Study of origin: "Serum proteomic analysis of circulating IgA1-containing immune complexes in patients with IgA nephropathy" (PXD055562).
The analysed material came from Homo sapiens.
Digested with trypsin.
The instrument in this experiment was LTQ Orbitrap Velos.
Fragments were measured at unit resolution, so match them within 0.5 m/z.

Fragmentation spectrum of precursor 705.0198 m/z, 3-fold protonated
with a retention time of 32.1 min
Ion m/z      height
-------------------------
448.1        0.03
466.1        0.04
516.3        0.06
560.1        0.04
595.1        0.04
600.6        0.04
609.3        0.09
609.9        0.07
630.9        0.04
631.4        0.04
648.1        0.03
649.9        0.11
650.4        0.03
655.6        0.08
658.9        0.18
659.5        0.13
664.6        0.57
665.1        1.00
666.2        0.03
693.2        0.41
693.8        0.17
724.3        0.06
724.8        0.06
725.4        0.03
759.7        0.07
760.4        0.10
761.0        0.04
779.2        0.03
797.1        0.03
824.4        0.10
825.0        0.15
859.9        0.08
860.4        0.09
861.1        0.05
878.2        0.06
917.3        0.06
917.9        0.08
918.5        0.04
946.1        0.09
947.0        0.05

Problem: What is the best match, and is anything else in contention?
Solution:
#1 LAGKPTHINVSVVMAEADGTC: very high

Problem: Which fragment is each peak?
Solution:
466.1 → y5
516.3 → b10++
560.1 → b11++
595.1 → y6
609.3 → b12++
649.9 → b13-H2O++
658.9 → b13++
665.1 → b20+++
760.4 → b15++
860.4 → b17++
946.1 → b19++

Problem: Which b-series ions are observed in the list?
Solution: b10, b11, b12, b13, b15, b17, b19 and b20.

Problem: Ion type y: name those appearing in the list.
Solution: y5 and y6.

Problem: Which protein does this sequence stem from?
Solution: Immunoglobulin alpha-2 heavy chain (P0DOX2), residues 434 to 454.

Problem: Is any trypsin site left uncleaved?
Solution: The peptide contains none.